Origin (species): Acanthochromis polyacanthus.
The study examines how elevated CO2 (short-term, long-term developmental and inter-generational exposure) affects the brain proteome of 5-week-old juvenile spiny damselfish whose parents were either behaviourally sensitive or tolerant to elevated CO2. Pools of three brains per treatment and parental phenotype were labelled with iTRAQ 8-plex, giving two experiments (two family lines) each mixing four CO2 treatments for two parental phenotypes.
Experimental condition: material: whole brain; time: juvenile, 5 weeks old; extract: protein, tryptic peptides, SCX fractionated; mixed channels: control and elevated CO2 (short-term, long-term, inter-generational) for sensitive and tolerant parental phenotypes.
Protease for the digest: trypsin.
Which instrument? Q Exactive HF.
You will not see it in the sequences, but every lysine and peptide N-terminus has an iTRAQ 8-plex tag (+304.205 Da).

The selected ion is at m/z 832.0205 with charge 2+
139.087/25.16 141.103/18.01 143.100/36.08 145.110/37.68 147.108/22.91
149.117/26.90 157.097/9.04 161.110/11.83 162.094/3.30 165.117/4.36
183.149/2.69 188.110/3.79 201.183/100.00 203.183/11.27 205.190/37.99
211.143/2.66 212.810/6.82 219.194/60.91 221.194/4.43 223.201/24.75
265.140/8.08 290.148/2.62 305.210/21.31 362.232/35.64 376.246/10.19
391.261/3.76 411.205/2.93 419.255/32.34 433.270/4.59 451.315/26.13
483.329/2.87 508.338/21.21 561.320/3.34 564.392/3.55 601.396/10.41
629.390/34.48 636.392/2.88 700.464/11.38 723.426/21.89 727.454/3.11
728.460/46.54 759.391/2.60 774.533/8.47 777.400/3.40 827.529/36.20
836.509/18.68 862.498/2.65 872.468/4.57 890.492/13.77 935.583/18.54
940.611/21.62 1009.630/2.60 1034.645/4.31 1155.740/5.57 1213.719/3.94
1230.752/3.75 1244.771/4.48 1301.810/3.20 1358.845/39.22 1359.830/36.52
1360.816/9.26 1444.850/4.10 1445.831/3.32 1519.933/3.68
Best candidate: GGPLVVISQGK (prob. 99%)
Mods: only the fixed ones
Calculated mass: 1662.0290 Da
Error: -1.5 ppm
Matched intensity: 37%
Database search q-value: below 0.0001
Neutral mass: 1662.026 Da
Order not fixed by the main ion series: P3-L4
Fragment annotation:
ion	m/z
intact tag	305.210
b1	362.232
a2	391.261
b2	419.255
y1	451.315
y2	508.338
a4	601.396
b4	629.390
y3	636.392
a5	700.464
y4	723.426
b5	728.460
b6	827.529
y5	836.509
y6	935.583
b7	940.611
b8-H2O	1009.630
y7	1034.645
y9	1244.771
y10	1301.810